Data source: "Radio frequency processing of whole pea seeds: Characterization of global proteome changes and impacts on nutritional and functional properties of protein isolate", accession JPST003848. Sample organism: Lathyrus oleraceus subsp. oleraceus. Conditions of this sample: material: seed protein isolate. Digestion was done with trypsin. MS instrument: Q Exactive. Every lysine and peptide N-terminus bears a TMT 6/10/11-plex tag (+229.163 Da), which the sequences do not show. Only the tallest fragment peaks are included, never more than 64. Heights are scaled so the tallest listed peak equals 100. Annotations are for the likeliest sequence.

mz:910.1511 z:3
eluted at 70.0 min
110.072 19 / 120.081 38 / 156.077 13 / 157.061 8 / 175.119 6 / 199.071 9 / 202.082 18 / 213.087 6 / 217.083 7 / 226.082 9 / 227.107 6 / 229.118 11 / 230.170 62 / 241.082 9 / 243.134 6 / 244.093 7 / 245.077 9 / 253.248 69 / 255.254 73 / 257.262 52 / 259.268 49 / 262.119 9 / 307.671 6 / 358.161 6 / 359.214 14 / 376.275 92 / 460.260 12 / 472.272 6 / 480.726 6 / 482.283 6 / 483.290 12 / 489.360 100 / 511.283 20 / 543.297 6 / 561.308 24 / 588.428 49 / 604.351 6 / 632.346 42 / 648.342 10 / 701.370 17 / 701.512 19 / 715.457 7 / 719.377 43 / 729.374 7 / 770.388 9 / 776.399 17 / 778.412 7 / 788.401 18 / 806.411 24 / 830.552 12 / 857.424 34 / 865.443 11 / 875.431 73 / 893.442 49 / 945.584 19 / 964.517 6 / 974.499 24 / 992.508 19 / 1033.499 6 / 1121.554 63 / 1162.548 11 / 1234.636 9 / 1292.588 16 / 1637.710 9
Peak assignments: 376.275: y1 | 489.360: y2 | 588.428: y3 | 701.512: y4 | 830.552: y5 | 945.584: y6 | 359.214: b1 | 460.260: b2 | 561.308: b3 | 632.346: b4 | 719.377: b5 | 806.411: b6 | 893.442: b7 | 992.508: b8 | 1121.554: b9 | 1234.636: b10 | 543.297: b3-H2O | 701.370: b5-H2O | 788.401: b6-H2O | 875.431: b7-H2O | 974.499: b8-H2O | 604.351: a4 | 778.412: a6 | 865.443: a7 | 964.517: a8 | 202.082: int NS | 217.083: int DE-CO | 229.118: int VE | 243.134: int EL | 245.077: int DE | 262.119: int NF | 358.161: int DEL | 120.081: immonium F | 230.170: cleaved tag
Proposed peptides:
#1 ETTASSSVELNSSNFDELVIK	secure
Calculated mass: 2727.4220 Da
Cleavages seen: 16 of 20
Protein match: protein disulfide-isomerase (KIW84_020884, A0A9D4Y8K6)
Protein's organism: Pisum sativum
Order taken from the database: N11-F15